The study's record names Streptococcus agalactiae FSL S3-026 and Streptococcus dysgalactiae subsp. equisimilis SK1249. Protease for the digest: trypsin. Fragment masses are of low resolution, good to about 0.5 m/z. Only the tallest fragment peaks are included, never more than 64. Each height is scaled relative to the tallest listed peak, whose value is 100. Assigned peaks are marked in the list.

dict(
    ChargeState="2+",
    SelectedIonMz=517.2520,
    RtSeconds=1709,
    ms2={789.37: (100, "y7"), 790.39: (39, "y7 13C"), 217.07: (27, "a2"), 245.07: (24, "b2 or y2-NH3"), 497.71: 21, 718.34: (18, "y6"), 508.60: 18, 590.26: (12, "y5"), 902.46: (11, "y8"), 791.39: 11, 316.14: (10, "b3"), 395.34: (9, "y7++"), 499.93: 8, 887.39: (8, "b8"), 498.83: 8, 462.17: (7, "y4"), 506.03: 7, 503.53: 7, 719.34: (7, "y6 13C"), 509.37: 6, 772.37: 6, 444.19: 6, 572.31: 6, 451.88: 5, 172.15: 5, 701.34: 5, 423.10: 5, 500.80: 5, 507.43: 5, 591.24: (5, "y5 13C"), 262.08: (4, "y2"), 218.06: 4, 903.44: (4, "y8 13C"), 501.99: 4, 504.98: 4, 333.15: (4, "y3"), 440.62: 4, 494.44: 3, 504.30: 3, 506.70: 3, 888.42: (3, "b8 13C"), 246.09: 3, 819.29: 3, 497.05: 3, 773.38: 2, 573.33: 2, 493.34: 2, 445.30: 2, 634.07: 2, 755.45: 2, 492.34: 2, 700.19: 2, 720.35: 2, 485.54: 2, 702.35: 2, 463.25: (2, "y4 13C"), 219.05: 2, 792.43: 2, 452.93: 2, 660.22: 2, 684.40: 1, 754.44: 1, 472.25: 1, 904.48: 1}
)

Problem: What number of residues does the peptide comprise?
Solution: Length: 9 residues.

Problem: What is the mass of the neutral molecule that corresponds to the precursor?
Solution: The neutral mass is 1032.489 Da, from (m/z − 1.00728) × 2.

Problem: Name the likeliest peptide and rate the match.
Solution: MLAQQEADK
Confidence in the match: very strong, 99%

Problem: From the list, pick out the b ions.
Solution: b3 and b8.